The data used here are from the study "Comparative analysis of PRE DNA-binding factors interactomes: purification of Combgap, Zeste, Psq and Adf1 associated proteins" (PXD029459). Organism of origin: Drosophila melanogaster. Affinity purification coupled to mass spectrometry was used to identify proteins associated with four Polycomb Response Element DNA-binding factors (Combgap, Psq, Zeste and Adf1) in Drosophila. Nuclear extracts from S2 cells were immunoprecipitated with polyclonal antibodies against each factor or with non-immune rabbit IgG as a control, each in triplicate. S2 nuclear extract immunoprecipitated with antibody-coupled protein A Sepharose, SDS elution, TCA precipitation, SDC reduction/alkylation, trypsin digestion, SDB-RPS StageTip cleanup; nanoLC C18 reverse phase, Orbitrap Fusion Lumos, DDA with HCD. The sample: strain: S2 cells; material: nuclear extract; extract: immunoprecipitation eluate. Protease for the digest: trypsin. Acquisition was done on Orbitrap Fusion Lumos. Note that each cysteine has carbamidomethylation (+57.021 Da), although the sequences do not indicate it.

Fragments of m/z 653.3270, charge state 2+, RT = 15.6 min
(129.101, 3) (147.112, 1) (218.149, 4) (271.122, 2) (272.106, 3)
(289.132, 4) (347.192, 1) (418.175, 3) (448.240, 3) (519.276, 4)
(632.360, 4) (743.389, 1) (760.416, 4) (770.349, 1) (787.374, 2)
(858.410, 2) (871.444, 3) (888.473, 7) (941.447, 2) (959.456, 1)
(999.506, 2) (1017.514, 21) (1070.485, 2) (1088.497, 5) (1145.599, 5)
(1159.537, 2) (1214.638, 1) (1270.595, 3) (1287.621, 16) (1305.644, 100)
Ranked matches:
  CKEQQLATEAK: 99%
PTMs: only the fixed ones; Monoisotopic mass: 1304.6395 Da; Error: -0.0 ppm; Explained intensity: 91%; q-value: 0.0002; Measured neutral mass: 1304.639 Da
Peak annotations:
(129.101, 3) [y1-H2O] (147.112, 1) [y1] (218.149, 4) [y2] (271.122, 2) [b2-H2O] (272.106, 3) [b2-NH3]
(289.132, 4) [b2] (347.192, 1) [y3] (418.175, 3) [b3] (448.240, 3) [y4] (519.276, 4) [y5]
(632.360, 4) [y6] (743.389, 1) [y7-NH3] (760.416, 4) [y7] (770.349, 1) [b6-NH3] (787.374, 2) [b6]
(858.410, 2) [b7] (871.444, 3) [y8-NH3] (888.473, 7) [y8] (941.447, 2) [b8-H2O] (959.456, 1) [b8]
(999.506, 2) [y9-H2O] (1017.514, 21) [y9] (1070.485, 2) [b9-H2O] (1088.497, 5) [b9] (1145.599, 5) [y10]
(1159.537, 2) [b10] (1214.638, 1) [unassigned] (1270.595, 3) [unassigned] (1287.621, 16) [unassigned] (1305.644, 100) [prec]